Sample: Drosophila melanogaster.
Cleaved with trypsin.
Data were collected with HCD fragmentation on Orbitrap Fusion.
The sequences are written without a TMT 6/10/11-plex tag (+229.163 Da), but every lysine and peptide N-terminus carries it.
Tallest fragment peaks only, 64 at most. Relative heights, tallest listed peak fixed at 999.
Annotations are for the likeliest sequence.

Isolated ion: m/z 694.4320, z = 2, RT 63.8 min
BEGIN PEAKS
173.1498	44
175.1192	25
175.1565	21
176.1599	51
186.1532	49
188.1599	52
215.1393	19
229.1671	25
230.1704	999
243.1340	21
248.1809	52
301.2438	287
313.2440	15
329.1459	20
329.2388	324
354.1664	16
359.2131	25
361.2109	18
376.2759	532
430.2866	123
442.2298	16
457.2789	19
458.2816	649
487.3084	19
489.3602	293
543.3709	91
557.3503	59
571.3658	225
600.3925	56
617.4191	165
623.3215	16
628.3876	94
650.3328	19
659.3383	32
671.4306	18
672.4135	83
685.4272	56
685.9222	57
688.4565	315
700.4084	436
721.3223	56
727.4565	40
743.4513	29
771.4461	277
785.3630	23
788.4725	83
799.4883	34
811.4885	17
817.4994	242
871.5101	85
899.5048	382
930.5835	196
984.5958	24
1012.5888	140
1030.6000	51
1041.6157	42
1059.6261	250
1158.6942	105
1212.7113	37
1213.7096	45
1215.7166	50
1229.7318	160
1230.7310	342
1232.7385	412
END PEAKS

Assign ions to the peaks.
376.2759: y_1, 489.3602: y_2, 617.4191: y_3, 688.4565: y_4, 817.4994: y_5, 930.5835: y_6, 1059.6261: y_7, 329.2388: b_1, 458.2816: b_2, 571.3658: b_3, 700.4084: b_4, 771.4461: b_5, 899.5048: b_6, 1012.5888: b_7, 600.3925: y_3-17, 671.4306: y_4-17, 799.4883: y_5-18, 457.2789: y_6-17(2+), 1041.6157: y_7-18, 301.2438: a_1, 430.2866: a_2, 543.3709: a_3, 672.4135: a_4, 743.4513: a_5, 871.5101: a_6, 984.5958: a_7, 685.4272: prec-18(2+), 685.9222: prec-17(2+), 215.1393: internal EI-28, 243.1340: internal EI, 329.1459: internal EAQ, 442.2298: internal IEAQ, 230.1704: cleaved tag

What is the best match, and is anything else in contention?
VEIEAQLK
Conf.: 99%

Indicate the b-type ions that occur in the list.
b1, b2, b3, b4, b5, b6 and b7.

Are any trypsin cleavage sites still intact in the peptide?
None were missed.